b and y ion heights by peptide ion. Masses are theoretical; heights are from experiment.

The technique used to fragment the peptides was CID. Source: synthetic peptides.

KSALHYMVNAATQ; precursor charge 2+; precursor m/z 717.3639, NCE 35
'248.124': 20 "y2"
'319.161': 3 "y3"
'390.198': 3 "y4"
'400.255': 6 "b4"
'416.213': 1 "b7²⁺"
'504.241': 8 "y5"
'522.768': 2 "b9²⁺"
'537.314': 27 "b5"
'558.287': 8 "b10²⁺"
'593.805': 70 "b11²⁺"
'603.310': 8 "y6"
'644.329': 100 "b12²⁺"
'653.316': 7 "y12²⁺"
'700.378': 37 "b6"
'734.350': 4 "y7"
'831.418': 17 "b7"
'897.413': 11 "y8"
'930.487': 31 "b8"
'1034.472': 10 "y9"
'1044.530': 12 "b9"
'1115.567': 18 "b10"
'1147.556': 2 "y10"
'1186.604': 73 "b11"
'1287.651': 34 "b12"
'1305.626': 3 "y12"

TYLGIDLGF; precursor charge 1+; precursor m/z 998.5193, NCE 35
'378.202': 5 "b3"
'435.224': 10 "b4"
'451.219': 2 "y4"
'548.308': 25 "b5"
'564.303': 4 "y5"
'621.324': 19 "y6"
'663.335': 78 "b6"
'734.408': 75 "y7"
'776.419': 98 "b7"
'833.440': 100 "b8"
'897.472': 2 "y8"

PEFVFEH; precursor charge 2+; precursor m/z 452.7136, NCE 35
'156.077': 17 "y1"
'227.103': 43 "b2"
'285.119': 4 "y2"
'339.666': 4 "y5²⁺"
'374.171': 18 "b3"
'432.188': 24 "y3"
'473.239': 8 "b4"
'531.256': 20 "y4"
'620.308': 4 "b5"
'678.325': 100 "y5"
'749.350': 13 "b6"
'807.367': 18 "y6"

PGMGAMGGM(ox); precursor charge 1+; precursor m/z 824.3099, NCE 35
'280.096': 9 "y3"
'286.122': 7 "b3"
'343.143': 7 "b4"
'411.137': 40 "y4"
'414.181': 50 "b5"
'482.174': 12 "y5"
'539.195': 22 "y6"
'545.221': 100 "b6"
'602.242': 30 "b7"
'659.264': 58 "b8"
'670.236': 34 "y7"
'727.257': 24 "y8"

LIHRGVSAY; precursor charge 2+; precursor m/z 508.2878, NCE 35
'182.081': 14 "y1"
'227.175': 5 "b2"
'253.118': 5 "y2"
'338.716': 6 "b6²⁺"
'340.150': 7 "y3"
'364.234': 7 "b3"
'382.232': 11 "b7²⁺"
'395.204': 100 "y7²⁺"
'417.751': 61 "b8²⁺"
'451.746': 12 "y8²⁺"
'496.240': 2 "y5"
'520.335': 7 "b4"
'577.357': 1 "b5"
'652.341': 11 "y6"
'676.425': 30 "b6"
'763.457': 1 "b7"
'789.400': 37 "y7"
'834.494': 12 "b8"

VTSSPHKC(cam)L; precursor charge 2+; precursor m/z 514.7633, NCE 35
'201.123': 44 "b2"
'279.147': 4 "y4²⁺"
'288.155': 7 "b3"
'292.133': 40 "y2"
'327.673': 20 "y5²⁺"
'369.201': 2 "b7²⁺"
'375.187': 4 "b4"
'414.705': 90 "y7²⁺"
'420.228': 52 "y3"
'449.216': 100 "b8²⁺"
'465.229': 92 "y8²⁺"
'472.240': 4 "b5"
'609.299': 41 "b6"
'654.339': 88 "y5"
'737.394': 39 "b7"
'741.371': 47 "y6"
'828.403': 86 "y7"
'897.425': 2 "b8"
'929.451': 7 "y8"

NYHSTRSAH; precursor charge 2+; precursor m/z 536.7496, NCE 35
'156.077': 6 "y1"
'278.114': 3 "b2"
'314.146': 2 "y3"
'329.667': 8 "y6²⁺"
'380.180': 8 "b6²⁺"
'398.196': 100 "y7²⁺"
'415.172': 19 "b3"
'423.696': 24 "b7²⁺"
'459.215': 20 "b8²⁺"
'470.247': 14 "y4"
'479.728': 12 "y8²⁺"
'502.204': 5 "b4"
'571.295': 11 "y5"
'658.327': 65 "y6"
'759.353': 2 "b6"
'795.386': 20 "y7"
'846.385': 2 "b7"
'917.422': 32 "b8"

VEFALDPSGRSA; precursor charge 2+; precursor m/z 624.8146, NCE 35
'229.118': 11 "b2"
'287.651': 1 "y6²⁺"
'333.188': 1 "y3"
'376.187': 14 "b3"
'390.210': 5 "y4"
'401.706': 2 "y8²⁺"
'447.224': 24 "b4"
'477.242': 5 "y5"
'510.759': 28 "y10²⁺"
'536.775': 12 "b10²⁺"
'560.308': 46 "b5"
'574.294': 100 "y6"
'575.280': 32 "y11²⁺"
'580.291': 23 "b11²⁺"
'675.335': 51 "b6"
'689.321': 73 "y7"
'772.388': 3 "b7"
'802.405': 32 "y8"
'859.420': 4 "b8"
'873.442': 19 "y9"
'916.441': 4 "b9"
'1020.511': 25 "y10"
'1072.542': 5 "b10"

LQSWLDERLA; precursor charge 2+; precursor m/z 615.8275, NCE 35
'203.139': 2 "y2"
'242.150': 26 "b2"
'329.182': 8 "b3"
'359.240': 8 "y3"
'451.740': 2 "y7²⁺"
'488.283': 22 "y4"
'495.256': 2 "y8²⁺"
'515.261': 24 "b4"
'559.285': 16 "y9²⁺"
'571.304': 30 "b9²⁺"
'603.310': 24 "y5"
'628.345': 4 "b5"
'716.394': 32 "y6"
'743.372': 11 "b6"
'872.415': 3 "b7"
'902.473': 24 "y7"
'989.505': 100 "y8"
'1028.516': 7 "b8"
'1117.564': 2 "y9"

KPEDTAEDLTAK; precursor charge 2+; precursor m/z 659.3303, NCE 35
'226.155': 9 "b2"
'319.198': 9 "y3"
'355.198': 9 "b3"
'432.282': 26 "y4"
'443.693': 4 "b8²⁺"
'470.225': 70 "b4"
'547.309': 13 "y5"
'550.759': 13 "b10²⁺"
'571.272': 17 "b5"
'586.278': 26 "b11²⁺"
'595.283': 57 "y11²⁺"
'642.309': 70 "b6"
'676.351': 9 "y6"
'747.388': 30 "y7"
'771.352': 4 "b7"
'848.436': 35 "y8"
'886.379': 100 "b8"
'963.463': 22 "y9"
'999.463': 9 "b9"
'1092.505': 22 "y10"
'1100.511': 9 "b10"
'1171.548': 13 "b11"
'1189.558': 35 "y11"